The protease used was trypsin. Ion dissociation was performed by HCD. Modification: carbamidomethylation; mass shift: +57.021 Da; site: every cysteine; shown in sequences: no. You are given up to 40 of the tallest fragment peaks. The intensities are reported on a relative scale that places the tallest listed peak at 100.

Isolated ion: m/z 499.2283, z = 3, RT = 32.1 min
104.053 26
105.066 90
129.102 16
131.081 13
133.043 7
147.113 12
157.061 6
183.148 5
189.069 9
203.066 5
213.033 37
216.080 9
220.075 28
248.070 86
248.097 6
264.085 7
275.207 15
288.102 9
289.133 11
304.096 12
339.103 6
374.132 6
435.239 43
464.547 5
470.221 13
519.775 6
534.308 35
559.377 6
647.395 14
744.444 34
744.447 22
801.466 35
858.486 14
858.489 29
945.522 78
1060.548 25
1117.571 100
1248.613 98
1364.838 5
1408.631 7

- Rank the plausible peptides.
  SCMGDSGGPLVCKK
Estimated confidence: confident, 99%
Not ruled out: n/a

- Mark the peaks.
  104.053: M immonium, 129.102: y1-H2O, 133.043: C(cam) immonium, 147.113: y1, 189.069: int. MG, 203.066: int. DS, 220.075: a2, 248.070: b2, 275.207: y2, 289.133: int. CK, 304.096: int. MGD, 435.239: y3, 470.221: y13 3+, 534.308: y4, 647.395: y5, 744.444: y6, 801.466: y7, 858.486: y8, 945.522: y9, 1060.548: y10, 1117.571: y11, 1248.613: y12, 1408.631: y13